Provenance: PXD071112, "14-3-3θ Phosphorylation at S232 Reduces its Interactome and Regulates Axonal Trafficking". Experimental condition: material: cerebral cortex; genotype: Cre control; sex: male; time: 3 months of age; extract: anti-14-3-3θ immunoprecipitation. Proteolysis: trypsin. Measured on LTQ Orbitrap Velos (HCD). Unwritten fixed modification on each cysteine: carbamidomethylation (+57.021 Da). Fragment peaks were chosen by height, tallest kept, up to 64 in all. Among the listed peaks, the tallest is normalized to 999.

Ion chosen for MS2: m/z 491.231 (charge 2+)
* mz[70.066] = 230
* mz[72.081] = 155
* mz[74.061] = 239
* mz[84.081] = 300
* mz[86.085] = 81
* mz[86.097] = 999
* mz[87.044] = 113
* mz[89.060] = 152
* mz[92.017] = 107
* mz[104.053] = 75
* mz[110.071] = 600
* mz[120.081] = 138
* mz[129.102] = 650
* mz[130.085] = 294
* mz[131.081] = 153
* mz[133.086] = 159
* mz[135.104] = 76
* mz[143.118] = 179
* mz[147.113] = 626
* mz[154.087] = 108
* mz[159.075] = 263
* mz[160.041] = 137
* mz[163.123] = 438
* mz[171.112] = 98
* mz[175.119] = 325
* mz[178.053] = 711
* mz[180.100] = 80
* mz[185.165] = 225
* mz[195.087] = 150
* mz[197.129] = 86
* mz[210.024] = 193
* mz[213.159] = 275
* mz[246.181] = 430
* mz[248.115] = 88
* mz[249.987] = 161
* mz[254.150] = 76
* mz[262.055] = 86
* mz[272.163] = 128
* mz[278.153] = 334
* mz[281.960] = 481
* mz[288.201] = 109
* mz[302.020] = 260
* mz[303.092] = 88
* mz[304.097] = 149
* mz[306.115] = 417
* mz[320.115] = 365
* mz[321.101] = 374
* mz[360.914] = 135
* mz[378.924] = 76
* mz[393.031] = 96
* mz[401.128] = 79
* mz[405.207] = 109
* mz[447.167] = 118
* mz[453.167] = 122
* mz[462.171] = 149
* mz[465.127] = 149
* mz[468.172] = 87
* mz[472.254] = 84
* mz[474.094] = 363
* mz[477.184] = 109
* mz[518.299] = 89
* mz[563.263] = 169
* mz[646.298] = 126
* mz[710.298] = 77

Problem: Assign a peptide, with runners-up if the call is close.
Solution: TGLM(+15.99)SDDVK
How sure: almost certain
Runners-up: -

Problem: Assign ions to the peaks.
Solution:
| m/z | ion |
|---|---|
| 147.113 | y1+ +K |
| 246.181 | y2+ +V |
| 563.263 | y5+ +SDD |
| 710.298 | y6+ +M(+15.99) |
| 159.075 | b2+ +TG |
| 272.163 | b3+ +L |
| 129.102 | y1-H2O+ |
| 130.085 | y1-NH3+ |
| 646.298 | y6-CH4SO+ |
| 254.150 | b3-H2O+ |
| 74.061 | a1+ |
| 131.081 | a2+ |
| 465.127 | int(M(+15.99)SDD) |
| 72.081 | imm(V) |
| 84.081 | imm(K-NH3) |
| 86.097 | imm(L/I) |
| 104.053 | imm(M) |